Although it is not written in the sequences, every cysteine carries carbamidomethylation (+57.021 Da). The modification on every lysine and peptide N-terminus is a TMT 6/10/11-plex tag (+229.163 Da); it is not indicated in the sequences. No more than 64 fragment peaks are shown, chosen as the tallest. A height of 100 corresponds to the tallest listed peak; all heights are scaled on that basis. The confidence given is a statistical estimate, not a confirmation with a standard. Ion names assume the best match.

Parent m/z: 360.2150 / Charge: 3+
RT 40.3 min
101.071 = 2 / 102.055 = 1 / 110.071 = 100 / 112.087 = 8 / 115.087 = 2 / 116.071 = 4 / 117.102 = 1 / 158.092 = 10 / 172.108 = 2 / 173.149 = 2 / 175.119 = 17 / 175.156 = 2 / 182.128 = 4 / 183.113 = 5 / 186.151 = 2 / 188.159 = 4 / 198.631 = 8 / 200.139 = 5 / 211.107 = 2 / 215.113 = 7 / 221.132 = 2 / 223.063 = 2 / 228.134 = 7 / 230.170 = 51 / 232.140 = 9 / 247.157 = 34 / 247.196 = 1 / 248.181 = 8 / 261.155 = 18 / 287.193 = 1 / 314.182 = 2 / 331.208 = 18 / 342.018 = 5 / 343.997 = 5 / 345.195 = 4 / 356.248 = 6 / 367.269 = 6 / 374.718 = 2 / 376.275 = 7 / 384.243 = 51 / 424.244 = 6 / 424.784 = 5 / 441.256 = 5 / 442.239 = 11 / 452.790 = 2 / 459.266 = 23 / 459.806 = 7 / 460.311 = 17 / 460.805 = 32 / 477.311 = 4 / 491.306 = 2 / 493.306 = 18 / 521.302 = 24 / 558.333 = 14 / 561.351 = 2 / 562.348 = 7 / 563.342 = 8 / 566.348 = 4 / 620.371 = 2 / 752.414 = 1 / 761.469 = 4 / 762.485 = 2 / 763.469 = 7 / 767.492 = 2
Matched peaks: 110.071 (Imm-H), 384.243 (b2), 230.170 (whole tag), 521.302 (b3), 459.266 (y4), 261.155 (b3^2), 493.306 (a3), 331.208 (y3), 175.119 (y1), 558.333 (y5), 442.239 (y4-NH3), 158.092 (y1-NH3), 232.140 (y2), 112.087 (Imm-R-NH3), 215.113 (y2-NH3), 228.134 (int. VQ), 356.248 (a2), 441.256 (y4-H2O), 200.139 (int. VQ-CO), 101.071 (Imm-Q), 314.182 (y3-NH3), 374.718 (b5^2), 620.371 (b4), 752.414 (y7)
Peptide call: PGHVQVGR
Confidence: very strong, 99%
PTMs: only the fixed ones | Molecular formula: C44[13C]4H80N15[15N]O12 | Explained intensity: 65% | Cleavages seen: 7 of 7 | Protein's organism: Felis catus | Measured neutral mass: 1077.623 Da

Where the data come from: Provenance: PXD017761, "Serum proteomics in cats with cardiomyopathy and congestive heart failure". The sample was sourced from Felis catus. Sample details: material: serum. Peptides were generated by digestion with trypsin. Source instrument: Q Exactive.